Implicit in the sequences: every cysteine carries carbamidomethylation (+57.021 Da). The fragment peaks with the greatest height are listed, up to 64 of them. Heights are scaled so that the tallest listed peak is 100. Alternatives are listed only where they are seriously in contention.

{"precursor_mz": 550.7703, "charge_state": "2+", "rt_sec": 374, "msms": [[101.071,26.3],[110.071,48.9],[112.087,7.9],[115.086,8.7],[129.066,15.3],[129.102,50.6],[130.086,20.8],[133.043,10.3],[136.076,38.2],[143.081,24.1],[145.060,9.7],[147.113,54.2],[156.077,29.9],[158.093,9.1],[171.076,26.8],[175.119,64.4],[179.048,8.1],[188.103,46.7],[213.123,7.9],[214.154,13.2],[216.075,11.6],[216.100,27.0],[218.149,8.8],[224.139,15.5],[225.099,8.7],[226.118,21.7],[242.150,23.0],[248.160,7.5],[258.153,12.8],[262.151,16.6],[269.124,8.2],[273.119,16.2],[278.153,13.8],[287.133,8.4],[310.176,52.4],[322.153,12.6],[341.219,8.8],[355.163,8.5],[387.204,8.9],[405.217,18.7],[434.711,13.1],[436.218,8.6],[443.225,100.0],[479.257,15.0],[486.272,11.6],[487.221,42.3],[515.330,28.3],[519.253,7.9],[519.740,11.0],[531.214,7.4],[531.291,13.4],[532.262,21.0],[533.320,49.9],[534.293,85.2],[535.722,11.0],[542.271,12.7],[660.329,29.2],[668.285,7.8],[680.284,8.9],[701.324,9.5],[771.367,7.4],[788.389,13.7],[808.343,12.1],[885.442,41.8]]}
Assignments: 147.113 = y1, 218.149 = y2, 531.291 = y5, 660.329 = y6, 788.389 = y7, 885.442 = y8, 443.225 = y8(2+), 216.100 = b2, 129.102 = y1-H2O, 130.086 = y1-NH3, 322.153 = y6-NH3(2+), 771.367 = y7-NH3, 434.711 = y8-NH3(2+), 188.103 = a2, 355.163 = int PQE, 101.071 = imm. Q
Possible sequences:
* NTPQEAQNAK [very strong]
Elemental formula: C44H73N15O18
Calculated mass: 1099.5258 Da
Intensity explained: 34%
Bonds covered: 6 of 9
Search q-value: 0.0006
Neutral mass: 1099.526 Da
Specificity: one end was not made by the enzyme

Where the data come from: Organism of origin: Arabidopsis thaliana. The study looks for proteins that interact with QQS in Arabidopsis anthers at flower stages 12-15. Anthers from plants overexpressing tagged QQS (35S:QQS-Flag or 35S:QQS-GFP) and from wild type were immunoprecipitated with anti-FLAG or anti-GFP and analysed by MS. Wild type serves as the background control for each tag. The sample: material: anthers; time: flower stage 12-15; genotype: wild type; extract: anti-FLAG immunoprecipitation. Digestion: trypsin. Spectra from LTQ, fragmentation method HCD.